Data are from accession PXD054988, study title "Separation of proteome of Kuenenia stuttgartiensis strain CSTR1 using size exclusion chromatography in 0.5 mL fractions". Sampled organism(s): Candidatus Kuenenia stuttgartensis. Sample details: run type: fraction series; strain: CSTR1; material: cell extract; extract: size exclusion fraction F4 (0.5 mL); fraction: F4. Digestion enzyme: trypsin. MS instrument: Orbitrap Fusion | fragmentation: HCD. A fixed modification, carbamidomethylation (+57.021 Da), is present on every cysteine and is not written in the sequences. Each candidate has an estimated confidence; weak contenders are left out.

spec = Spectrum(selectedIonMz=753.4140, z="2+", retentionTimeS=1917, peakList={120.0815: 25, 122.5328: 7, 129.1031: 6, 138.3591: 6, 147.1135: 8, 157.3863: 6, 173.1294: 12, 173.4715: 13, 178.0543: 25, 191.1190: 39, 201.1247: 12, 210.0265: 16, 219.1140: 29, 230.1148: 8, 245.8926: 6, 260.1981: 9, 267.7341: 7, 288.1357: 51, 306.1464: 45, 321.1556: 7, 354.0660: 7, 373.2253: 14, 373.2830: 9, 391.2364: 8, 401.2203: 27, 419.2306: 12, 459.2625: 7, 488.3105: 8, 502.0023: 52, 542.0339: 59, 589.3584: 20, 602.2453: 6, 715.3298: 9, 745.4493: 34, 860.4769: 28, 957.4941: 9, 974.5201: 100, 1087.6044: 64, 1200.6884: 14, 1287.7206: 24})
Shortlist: {"AFSLINDGVTDILK": "99%"}
Modified residues: none
Calculated mass: 1504.8137 Da
Intensity explained: 72%
Cleavages seen: 11 of 13
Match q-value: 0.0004
Ions assigned:
mz,ion
147.1135,y1
260.1981,y2
373.2830,y3
488.3105,y4
589.3584,y5
745.4493,y7
373.2253,y7 2+
860.4769,y8
974.5201,y9
1087.6044,y10
1200.6884,y11
1287.7206,y12
219.1140,b2
306.1464,b3
419.2306,b4
129.1031,y1-H2O
957.4941,y9-NH3
288.1357,b3-H2O
401.2203,b4-H2O
191.1190,a2
391.2364,a4
173.1294,internal SL-CO
201.1247,internal SL
120.0815,imm(F)